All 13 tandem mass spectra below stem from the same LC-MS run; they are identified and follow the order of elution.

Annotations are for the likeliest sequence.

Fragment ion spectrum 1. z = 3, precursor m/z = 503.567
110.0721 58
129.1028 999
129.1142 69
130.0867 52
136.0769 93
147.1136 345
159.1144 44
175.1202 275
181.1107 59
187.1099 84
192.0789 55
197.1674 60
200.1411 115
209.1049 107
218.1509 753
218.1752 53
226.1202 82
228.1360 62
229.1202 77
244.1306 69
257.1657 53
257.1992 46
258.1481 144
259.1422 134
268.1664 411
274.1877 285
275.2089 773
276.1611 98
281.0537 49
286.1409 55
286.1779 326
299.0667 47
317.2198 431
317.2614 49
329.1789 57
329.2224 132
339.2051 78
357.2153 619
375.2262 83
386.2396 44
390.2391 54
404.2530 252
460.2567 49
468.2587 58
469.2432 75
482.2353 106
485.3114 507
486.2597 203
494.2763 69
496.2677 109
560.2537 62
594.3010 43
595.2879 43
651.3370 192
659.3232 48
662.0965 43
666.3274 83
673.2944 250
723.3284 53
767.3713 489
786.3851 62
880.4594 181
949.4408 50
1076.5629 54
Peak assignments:
y1 147.1136
y4 560.2537
b6 673.2944
b7 786.3851
b8 949.4408
y1-H2O 129.1028
y1-NH3 130.0867
y5-CH4SO 659.3232
parent-CH4SO^3 482.2353
immonium H 110.0721
immonium R 129.1142
immonium Y 136.0769
Ranked matches:
1) TREGNDLYHEM[Oxidation]K - 0.90
Explained intensity: 21%
Species: Nitratidesulfovibrio vulgaris
Residues the ladder does not order: T1-D6, H9-M11

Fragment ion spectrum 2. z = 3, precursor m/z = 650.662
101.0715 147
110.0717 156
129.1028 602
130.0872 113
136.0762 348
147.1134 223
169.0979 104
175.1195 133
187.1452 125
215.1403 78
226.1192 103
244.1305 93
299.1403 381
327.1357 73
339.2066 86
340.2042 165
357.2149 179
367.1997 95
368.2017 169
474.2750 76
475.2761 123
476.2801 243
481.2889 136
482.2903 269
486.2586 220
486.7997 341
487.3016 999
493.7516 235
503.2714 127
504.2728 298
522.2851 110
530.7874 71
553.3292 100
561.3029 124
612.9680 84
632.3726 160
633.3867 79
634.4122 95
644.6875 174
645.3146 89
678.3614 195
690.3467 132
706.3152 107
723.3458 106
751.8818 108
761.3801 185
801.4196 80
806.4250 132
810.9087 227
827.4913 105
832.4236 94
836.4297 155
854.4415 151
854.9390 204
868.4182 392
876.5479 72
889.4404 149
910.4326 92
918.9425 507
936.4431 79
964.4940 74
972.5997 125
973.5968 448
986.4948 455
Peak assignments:
y1 175.1195
y6 678.3614
y7 806.4250
y14^2 810.9087
y15^2 868.4182
y16^2 918.9425
y16^3 612.9680
b2 215.1403
b8 936.4431
y16-NH3^2 910.4326
a2 187.1452
immonium Q 101.0715
immonium H 110.0717
Ranked matches:
1) ITDTSFRDAHQSLMATR - 0.90
Explained intensity: 20%
Species: Methanococcus maripaludis
Residues the ladder does not order: T4-D8, A9-H10, S12-T16
Likely also present: QSAAHDIIQPGAAESEVAR, charge 3, m/z 650.66; its peaks: y5 561.3029, y6 690.3467, b7 723.3458, y7 761.3801, y8 832.4236, b8 836.4297, y9 889.4404, b9 964.4940, y10 986.4948

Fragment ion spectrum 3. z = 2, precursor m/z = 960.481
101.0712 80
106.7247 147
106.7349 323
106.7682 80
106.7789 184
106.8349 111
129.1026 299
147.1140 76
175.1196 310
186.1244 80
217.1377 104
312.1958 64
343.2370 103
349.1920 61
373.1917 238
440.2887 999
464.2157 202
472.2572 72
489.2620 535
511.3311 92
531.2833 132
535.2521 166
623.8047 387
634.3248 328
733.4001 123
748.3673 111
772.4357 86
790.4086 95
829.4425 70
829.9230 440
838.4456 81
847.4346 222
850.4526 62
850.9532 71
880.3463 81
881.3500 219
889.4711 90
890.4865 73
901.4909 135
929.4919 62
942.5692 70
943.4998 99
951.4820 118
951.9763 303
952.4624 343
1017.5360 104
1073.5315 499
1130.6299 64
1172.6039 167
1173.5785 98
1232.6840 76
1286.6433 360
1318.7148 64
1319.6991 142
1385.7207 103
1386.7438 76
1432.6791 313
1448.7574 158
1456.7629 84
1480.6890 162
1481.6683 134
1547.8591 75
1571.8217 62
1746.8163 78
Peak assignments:
y1 147.1140
y3 343.2370
y4 440.2887
y5 511.3311
y8 772.4357
y9 901.4909
y11 1073.5315
y12 1172.6039
y13 1286.6433
y14 1385.7207
y15 1456.7629
y17^2 850.4526
b3 349.1920
b4 464.2157
b5 535.2521
b6 634.3248
b7 748.3673
b8 847.4346
b15 1480.6890
y1-H2O 129.1026
b8-H2O 829.4425
parent-H2O^2 951.4820
parent-NH3^2 951.9763
int GK 186.1244
y17^2 M+1 850.9532
Ranked matches:
1) YGKDAVNVGDEGGFAPPVK - 0.99
Explained intensity: 45%
Species: Methanococcus maripaludis
Residues the ladder does not order: Y1-G2, G9-D10, G12-F14, P17-V18
Likely also present: MIQVESTLQVADNSGAKK, charge 2, m/z 960.00; its peaks: b3 373.1917, y8 790.4086, y10 1017.5360, y11 1130.6299, y13 1318.7148

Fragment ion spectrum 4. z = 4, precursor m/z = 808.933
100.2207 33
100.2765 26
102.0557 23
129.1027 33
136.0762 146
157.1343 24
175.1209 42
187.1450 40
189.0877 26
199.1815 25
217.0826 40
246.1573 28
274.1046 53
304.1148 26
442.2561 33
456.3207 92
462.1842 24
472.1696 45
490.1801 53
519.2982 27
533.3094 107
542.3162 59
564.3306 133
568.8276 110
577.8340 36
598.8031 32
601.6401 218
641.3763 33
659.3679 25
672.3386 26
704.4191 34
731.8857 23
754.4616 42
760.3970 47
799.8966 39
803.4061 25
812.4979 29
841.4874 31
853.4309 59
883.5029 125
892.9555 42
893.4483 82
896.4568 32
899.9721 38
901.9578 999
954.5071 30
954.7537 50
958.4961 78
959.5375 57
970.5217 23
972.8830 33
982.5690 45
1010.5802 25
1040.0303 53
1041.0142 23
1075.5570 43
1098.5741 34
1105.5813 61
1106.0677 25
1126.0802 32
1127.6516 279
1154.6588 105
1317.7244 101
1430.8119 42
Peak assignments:
y1 175.1209
y6 704.4191
y7 841.4874
y8 970.5217
y9 1098.5741
y12^2 731.8857
y13^2 760.3970
y15^2 853.4309
y16^2 901.9578
y16^3 601.6401
y17^2 958.4961
y18^2 1040.0303
y19^2 1075.5570
y20^2 1126.0802
b6 641.3763
b7 754.4616
b8 883.5029
b8^2 442.2561
b9 982.5690
b10^2 542.3162
b11 1154.6588
b11^2 577.8340
b12 1317.7244
b12^2 659.3679
b13 1430.8119
b18^2 954.5071
y16-H2O^2 892.9555
y16-NH3^2 893.4483
b10-H2O^2 533.3094
b11-H2O^2 568.8276
immonium E 102.0557
immonium Y 136.0762
Ranked matches:
1) VRLTNGLEVTAYIPGEGHNLQEHSVVMIR - 0.99
Explained intensity: 66%
Species: Nitratidesulfovibrio vulgaris
Residues the ladder does not order: V1-G6, G15-E16, N19-L20, S24-I28

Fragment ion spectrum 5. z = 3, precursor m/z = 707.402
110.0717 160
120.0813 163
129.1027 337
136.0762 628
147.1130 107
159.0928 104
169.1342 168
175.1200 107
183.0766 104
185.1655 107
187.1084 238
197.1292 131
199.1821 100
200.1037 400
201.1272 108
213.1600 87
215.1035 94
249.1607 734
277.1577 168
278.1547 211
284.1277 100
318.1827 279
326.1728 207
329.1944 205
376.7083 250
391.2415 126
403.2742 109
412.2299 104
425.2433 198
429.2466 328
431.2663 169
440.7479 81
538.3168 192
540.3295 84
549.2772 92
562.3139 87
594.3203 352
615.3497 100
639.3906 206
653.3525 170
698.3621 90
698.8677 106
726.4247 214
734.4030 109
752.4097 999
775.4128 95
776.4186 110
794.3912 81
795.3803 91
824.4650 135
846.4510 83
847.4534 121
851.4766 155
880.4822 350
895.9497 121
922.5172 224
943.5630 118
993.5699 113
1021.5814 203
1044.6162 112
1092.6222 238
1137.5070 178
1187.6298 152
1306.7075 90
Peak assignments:
y1 147.1130
y5 540.3295
y7 752.4097
y7^2 376.7083
y8 851.4766
y10 1021.5814
y11 1092.6222
y13 1306.7075
y16^2 824.4650
y18^2 922.5172
y18^3 615.3497
b2 277.1577
y1-H2O 129.1027
y2-NH3 187.1084
y7-H2O 734.4030
a2 249.1607
int PDA 284.1277
int PVE 326.1728
int PVEV 425.2433
int PDAHK 549.2772
int PVEVID 653.3525
immonium H 110.0717
immonium Y 136.0762
Ranked matches:
1) YIPVEVIDVAGLVPDAHKGK - 0.90
Explained intensity: 48%
Species: Methanococcus maripaludis
Residues the ladder does not order: Y1-I2, P3-V4, E5-I7, D8-V9, G11-L12, P14-D15, A16-G19

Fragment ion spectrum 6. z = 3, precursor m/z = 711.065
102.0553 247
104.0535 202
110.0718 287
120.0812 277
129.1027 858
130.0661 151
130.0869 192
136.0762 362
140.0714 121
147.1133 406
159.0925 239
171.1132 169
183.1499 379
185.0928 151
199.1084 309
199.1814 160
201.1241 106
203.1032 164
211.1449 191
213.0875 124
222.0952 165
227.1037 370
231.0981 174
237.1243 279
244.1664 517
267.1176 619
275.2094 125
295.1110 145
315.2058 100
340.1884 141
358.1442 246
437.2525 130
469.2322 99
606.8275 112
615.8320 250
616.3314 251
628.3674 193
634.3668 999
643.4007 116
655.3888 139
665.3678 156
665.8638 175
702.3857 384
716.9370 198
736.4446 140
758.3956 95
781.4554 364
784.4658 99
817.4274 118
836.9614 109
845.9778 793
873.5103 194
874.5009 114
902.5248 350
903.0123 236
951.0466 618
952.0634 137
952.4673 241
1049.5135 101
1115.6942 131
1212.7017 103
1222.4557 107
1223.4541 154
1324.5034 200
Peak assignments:
y1 147.1133
y2 275.2094
y9 1115.6942
y11^2 643.4007
y12^2 716.9370
y13^2 781.4554
y14^2 845.9778
y15^2 902.5248
y16^2 951.0466
y16^3 634.3668
b2 231.0981
y1-H2O 129.1027
y1-NH3 130.0869
y14-H2O^2 836.9614
b2-H2O 213.0875
a1 102.0553
a2 203.1032
int PLE 340.1884
int PLEE 469.2322
immonium F 120.0812
Ranked matches:
1) ETPLEEFAVLESLRELKK - 0.99
Explained intensity: 42%
Species: Nitratidesulfovibrio vulgaris
Residues the ladder does not order: E1-T2, A8-V9, L10-L16

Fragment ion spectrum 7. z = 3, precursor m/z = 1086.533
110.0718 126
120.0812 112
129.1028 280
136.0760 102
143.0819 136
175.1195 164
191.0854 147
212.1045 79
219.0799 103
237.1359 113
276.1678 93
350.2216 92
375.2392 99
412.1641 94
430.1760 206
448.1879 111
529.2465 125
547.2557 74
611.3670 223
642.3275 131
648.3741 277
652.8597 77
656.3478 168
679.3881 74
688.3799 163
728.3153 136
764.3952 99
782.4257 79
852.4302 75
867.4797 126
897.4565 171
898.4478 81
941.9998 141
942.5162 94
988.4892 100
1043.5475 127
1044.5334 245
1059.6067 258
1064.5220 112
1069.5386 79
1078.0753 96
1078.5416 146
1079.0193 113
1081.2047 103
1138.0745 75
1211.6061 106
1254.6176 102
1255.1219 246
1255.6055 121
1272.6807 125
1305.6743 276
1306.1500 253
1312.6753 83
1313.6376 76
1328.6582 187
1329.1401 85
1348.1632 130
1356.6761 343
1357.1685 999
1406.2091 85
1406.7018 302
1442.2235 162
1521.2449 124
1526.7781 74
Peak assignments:
y1 175.1195
y2 276.1678
y3 375.2392
y5 611.3670
y7 782.4257
y9 1043.5475
b2 219.0799
b5 448.1879
b6 547.2557
b5-H2O 430.1760
b6-H2O 529.2465
a2 191.0854
int GGP 212.1045
immonium H 110.0718
immonium F 120.0812
immonium Y 136.0760
Ranked matches:
1) SMGTAVGFSFFSHSIYGGGGPGIFNGNHVVTR - 0.90
Explained intensity: 20%
Species: Methanococcus maripaludis
Residues the ladder does not order: S1-M2, G3-A5, G7-I23, F24-N25, G26-N27, H28-V29

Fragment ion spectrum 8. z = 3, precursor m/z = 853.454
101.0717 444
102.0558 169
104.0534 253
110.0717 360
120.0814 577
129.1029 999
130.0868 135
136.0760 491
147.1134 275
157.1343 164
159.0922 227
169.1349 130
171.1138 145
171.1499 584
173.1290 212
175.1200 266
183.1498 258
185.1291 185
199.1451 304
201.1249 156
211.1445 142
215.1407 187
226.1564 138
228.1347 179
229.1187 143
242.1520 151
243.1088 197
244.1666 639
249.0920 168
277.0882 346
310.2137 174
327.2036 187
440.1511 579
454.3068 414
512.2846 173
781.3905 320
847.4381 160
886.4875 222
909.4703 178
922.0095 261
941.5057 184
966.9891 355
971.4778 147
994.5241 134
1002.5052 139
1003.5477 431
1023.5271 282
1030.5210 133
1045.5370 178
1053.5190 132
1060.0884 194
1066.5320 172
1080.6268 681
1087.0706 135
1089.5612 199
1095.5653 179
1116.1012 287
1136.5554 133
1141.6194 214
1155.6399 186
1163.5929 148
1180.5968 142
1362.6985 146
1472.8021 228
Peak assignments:
y1 147.1134
y2 244.1666
y4 454.3068
y16^2 909.4703
y17^2 966.9891
y18^2 1023.5271
b2 199.1451
b3 327.2036
b5 512.2846
y1-H2O 129.1029
y1-NH3 130.0868
y2-H2O 226.1564
a2 171.1499
parent-NH3^3 847.4381
immonium Q 101.0717
immonium E 102.0558
immonium M 104.0534
immonium F 120.0814
Ranked matches:
1) VVQNAIDDM[Oxidation]VFAVEEGKEIPLPK via the M+1 peak - 0.90
Explained intensity: 38%
Residues the ladder does not order: N4-A5, D8-I19, P20-L21

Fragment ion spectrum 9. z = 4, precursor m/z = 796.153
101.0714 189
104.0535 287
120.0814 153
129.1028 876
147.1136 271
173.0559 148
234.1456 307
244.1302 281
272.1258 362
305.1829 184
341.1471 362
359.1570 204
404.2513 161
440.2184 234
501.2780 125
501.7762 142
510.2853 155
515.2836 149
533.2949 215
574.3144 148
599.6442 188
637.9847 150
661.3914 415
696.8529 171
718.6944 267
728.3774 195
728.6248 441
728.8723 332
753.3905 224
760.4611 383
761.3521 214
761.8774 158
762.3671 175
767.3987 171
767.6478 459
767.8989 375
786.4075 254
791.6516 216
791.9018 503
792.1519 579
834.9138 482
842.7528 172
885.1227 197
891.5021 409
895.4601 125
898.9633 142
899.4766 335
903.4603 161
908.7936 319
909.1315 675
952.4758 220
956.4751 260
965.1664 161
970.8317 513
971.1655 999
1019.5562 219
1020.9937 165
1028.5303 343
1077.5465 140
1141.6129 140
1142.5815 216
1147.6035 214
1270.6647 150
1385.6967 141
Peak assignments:
y1 147.1136
y2 234.1456
y3 305.1829
y4 404.2513
y5 533.2949
y6 661.3914
y7 760.4611
y8 891.5021
y9 1019.5562
y9^2 510.2853
y11 1147.6035
y11^2 574.3144
y13^2 696.8529
y15^2 834.9138
y16^2 898.9633
y16^3 599.6442
y17^2 956.4751
y17^3 637.9847
y18^2 1020.9937
y19^2 1077.5465
y19^3 718.6944
y23^3 885.1227
y24^3 908.7936
y26^3 970.8317
y26^4 728.3774
y28^4 767.3987
b2 173.0559
b3 272.1258
b4 359.1570
b8 786.4075
b9 899.4766
b10 1028.5303
b11 1141.6129
b12 1270.6647
b13 1385.6967
b16^2 895.4601
b17^2 952.4758
y1-H2O 129.1028
y5-H2O 515.2836
y9-H2O^2 501.2780
y9-NH3^2 501.7762
b4-H2O 341.1471
b5-H2O 440.2184
a3 244.1302
parent-H2O^4 791.6516
parent-NH3^4 791.9018
immonium Q 101.0714
immonium M 104.0535
immonium F 120.0814
y26^4 M+1 728.6248
y26^4 M+2 728.8723
y28^4 M+1 767.6478
y28^4 M+2 767.8989
parent-NH3^4 M+1 792.1519
y24^3 M+1 909.1315
y26^3 M+1 971.1655
Ranked matches:
1) DGVSVAKEIELEDKFENMGAQMVKEVASK - 0.99
Explained intensity: 92%
Species: Nitratidesulfovibrio vulgaris
Residues the ladder does not order: K7-E8, F15-E16, G19-A20

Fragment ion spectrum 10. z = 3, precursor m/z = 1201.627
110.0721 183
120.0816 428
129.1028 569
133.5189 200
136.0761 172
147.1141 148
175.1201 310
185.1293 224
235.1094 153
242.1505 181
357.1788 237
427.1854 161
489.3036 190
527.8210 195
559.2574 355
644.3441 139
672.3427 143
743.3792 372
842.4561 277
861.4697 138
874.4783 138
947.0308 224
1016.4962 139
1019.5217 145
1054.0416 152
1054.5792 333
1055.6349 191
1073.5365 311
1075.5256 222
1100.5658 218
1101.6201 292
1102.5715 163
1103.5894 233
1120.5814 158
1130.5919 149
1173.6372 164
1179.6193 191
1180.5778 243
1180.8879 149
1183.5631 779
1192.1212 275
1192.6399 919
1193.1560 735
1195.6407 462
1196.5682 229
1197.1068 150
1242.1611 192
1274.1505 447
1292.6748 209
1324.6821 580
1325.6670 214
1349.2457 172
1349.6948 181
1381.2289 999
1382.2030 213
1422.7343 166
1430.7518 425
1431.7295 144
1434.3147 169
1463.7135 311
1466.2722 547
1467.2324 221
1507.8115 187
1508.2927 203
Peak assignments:
y1 147.1141
y5 489.3036
y9 861.4697
y20^2 1054.0416
y25^2 1274.1505
y26^2 1324.6821
y27^2 1381.2289
y28^2 1430.7518
y29^2 1466.2722
b5 559.2574
b6 672.3427
b7 743.3792
b8 842.4561
y1-H2O 129.1028
y25-CH4SO^2 1242.1611
y26-CH4SO^2 1292.6748
a6 644.3441
parent-H2O^3 1195.6407
int LQD 357.1788
Ranked matches:
1) AMLQDIAVLTGGQVVSEDM[Oxidation]GIKLENISVADLGTAK - 0.90
Explained intensity: 37%
Species: Nitratidesulfovibrio vulgaris
Residues the ladder does not order: A1-D5, G11-V15, S16-I26, S27-D30, L31-A34

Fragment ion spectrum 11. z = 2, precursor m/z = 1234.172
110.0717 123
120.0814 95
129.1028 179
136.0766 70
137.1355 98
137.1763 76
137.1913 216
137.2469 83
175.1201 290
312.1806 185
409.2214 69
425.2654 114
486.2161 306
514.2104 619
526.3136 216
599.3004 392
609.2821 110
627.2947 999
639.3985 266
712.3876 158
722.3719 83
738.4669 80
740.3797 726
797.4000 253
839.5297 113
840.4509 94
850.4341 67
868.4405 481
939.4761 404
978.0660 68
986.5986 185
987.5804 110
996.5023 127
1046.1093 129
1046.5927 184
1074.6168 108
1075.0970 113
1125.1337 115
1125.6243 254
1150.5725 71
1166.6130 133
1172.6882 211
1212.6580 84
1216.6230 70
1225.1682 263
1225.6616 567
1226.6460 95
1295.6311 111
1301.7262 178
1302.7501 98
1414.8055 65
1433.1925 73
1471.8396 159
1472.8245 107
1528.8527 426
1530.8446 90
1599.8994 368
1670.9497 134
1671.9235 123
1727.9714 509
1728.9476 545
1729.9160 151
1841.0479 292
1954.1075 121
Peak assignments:
y1 175.1201
y2 312.1806
y3 425.2654
y4 526.3136
y5 639.3985
y6 738.4669
y7 839.5297
y8 986.5986
y10 1172.6882
y11 1301.7262
y12 1414.8055
y13 1471.8396
y14 1528.8527
y15 1599.8994
y16 1670.9497
y17 1727.9714
y18 1841.0479
y19 1954.1075
y20^2 1046.1093
y21^2 1074.6168
y22^2 1125.1337
b5 514.2104
b6 627.2947
b7 740.3797
b8 797.4000
b9 868.4405
b10 939.4761
b11 996.5023
b13 1166.6130
b14 1295.6311
b6-H2O 609.2821
b7-H2O 722.3719
b9-H2O 850.4341
a5 486.2161
a6 599.3004
a7 712.3876
a9 840.4509
parent-H2O^2 1225.1682
parent-NH3^2 1225.6616
int TGHL 409.2214
immonium H 110.0717
immonium F 120.0814
Ranked matches:
1) SMTGHLLGAAGGLESVFTVLTLHR - 0.99
Explained intensity: 78%
Species: Nitratidesulfovibrio vulgaris
Residues the ladder does not order: S1-M2, S15-V16

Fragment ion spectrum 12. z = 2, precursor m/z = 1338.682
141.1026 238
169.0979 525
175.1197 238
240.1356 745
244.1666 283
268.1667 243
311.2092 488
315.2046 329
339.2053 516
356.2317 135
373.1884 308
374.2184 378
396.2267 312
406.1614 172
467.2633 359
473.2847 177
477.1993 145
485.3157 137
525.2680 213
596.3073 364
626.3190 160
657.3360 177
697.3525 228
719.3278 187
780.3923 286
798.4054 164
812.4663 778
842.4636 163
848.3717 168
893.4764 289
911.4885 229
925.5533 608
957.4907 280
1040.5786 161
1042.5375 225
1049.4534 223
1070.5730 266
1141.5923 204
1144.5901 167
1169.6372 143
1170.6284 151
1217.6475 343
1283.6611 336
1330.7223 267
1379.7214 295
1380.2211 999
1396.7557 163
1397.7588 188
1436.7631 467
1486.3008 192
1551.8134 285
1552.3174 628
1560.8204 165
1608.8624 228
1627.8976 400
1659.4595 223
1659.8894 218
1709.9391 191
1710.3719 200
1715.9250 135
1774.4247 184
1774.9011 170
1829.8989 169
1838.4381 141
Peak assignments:
y2 244.1666
y3 315.2046
y5 485.3157
y8 842.4636
y9 957.4907
y10 1070.5730
y11 1217.6475
y12 1330.7223
y15 1627.8976
b6 719.3278
b7 848.3717
b9 1049.4534
Ranked matches:
1) IFEEAEENSPSIIFIDEIDAVAPK - 0.90
Explained intensity: 17%
Species: Methanococcus maripaludis
Residues the ladder does not order: I1-E6, N8-S9, P10-I12, E17-D19, A20-V21, P23-K24

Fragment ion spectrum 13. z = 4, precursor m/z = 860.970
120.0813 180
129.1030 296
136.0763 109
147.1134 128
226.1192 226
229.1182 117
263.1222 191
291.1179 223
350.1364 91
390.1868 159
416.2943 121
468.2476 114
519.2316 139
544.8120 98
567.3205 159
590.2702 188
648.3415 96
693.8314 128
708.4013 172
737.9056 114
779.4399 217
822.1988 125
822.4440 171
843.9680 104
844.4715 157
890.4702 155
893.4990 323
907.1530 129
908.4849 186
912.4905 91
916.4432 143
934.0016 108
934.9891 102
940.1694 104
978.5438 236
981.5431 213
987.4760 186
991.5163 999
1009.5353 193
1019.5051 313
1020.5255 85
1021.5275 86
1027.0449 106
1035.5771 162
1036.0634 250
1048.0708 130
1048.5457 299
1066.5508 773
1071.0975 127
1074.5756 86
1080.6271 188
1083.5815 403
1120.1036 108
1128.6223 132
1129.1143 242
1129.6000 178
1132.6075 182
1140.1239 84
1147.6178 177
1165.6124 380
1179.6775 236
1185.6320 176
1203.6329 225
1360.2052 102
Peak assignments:
y10^2 544.8120
y11 1203.6329
y16^2 843.9680
y17^2 893.4990
y19^2 978.5438
y20^2 1035.5771
y21^2 1071.0975
y22^2 1128.6223
y29^3 1020.5255
b11 1185.6320
y20-NH3^2 1027.0449
y22-NH3^2 1120.1036
a2 129.1030
parent^3 1147.6178
immonium F 120.0813
y16^2 M+1 844.4715
y22^2 M+1 1129.1143
Ranked matches:
1) GVPQIEVSFDIDANGIVNVAAKDLGTGKEQSIR - 0.90
Explained intensity: 24%
Species: Nitratidesulfovibrio vulgaris
Residues the ladder does not order: G1-Q4, I5-I11, G15-I16, N18-K22, L24-R33
Likely also present: IPLLGQEMVVVKLDTDDDLAIVGTEAYEGVIK, charge 4, m/z 861.72; its peaks: y1 147.1134, y6 708.4013, y7 779.4399, y8 908.4849, y9 1009.5353, y10 1066.5508, b10 1080.6271, y11 1165.6124

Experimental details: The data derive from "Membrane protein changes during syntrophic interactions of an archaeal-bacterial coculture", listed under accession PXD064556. The study's record names Nitratidesulfovibrio vulgaris str. Hildenborough and Methanococcus maripaludis S2. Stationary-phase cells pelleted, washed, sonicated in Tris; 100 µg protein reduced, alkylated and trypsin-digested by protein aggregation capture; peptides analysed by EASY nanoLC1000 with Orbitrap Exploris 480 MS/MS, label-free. Conditions of this sample: material: whole cells; medium: CCMA medium, anaerobic, 37 °C; time: stationary phase. The digest was prepared with trypsin. Measured on Orbitrap Exploris 480 (HCD).